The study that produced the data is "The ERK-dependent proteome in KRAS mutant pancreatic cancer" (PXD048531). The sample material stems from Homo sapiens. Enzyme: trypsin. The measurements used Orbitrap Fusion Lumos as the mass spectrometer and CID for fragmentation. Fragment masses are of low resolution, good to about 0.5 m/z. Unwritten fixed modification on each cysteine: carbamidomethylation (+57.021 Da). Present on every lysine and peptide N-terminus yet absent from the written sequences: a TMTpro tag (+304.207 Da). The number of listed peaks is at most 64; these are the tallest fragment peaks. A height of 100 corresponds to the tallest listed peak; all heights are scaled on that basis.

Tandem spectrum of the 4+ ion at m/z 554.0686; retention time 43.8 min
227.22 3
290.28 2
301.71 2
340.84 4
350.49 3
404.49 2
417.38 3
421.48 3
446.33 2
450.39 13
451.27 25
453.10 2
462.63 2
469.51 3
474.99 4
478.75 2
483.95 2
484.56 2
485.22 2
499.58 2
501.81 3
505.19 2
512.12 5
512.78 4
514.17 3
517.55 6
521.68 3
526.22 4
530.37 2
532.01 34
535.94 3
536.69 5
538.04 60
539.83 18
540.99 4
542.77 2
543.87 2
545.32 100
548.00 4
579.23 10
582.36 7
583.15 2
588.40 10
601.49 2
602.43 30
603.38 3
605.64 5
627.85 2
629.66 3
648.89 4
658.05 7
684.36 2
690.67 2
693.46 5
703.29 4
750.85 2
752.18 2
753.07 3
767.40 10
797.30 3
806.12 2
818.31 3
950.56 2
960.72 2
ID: LLAPEAGSHPQQTQK
Confidence: very strong
Bond coverage: 6 of 14 | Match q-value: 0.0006 | From protein: Torsin-1A-interacting protein 2 (TOR1AIP2, Q8NFQ8) | Location: 181-195 | Protein's organism: Homo sapiens | Precursor neutral mass: 2212.245 Da
Peaks accounted for: b(6)^2 at 450.39; y(1) at 451.27; y(12)-H2O^3 at 532.01; y(12)^3 at 538.04; y(2) at 579.23; b(3) at 602.43; b(3) isotope at 603.38; y(9)^2 at 658.05; y(10)^2 at 693.46; b(12)^2 at 767.40